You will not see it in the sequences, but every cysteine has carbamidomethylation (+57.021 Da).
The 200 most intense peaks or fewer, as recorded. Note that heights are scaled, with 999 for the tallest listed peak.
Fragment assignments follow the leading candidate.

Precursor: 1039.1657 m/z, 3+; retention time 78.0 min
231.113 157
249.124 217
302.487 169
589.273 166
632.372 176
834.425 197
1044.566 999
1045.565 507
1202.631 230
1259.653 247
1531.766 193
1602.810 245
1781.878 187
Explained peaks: internal FT-H2O 231.113, internal FT 249.124, y5 632.372, y7 834.425, y9 1044.566, y9 M+1 1045.565, y11 1202.631, y12 1259.653, y15 1531.766, y16 1602.810
Hits:
1. GFFTTAISESGQESAASNAGSAPISDSLREK (60%)
2. another sequence or form (40%)
Measured neutral mass: 3114.475 Da

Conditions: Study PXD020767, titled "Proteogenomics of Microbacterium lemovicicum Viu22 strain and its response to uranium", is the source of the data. The sample material stems from Microbacterium sp. LEw-1055. Enzyme: trypsin. Measured on Q Exactive HF.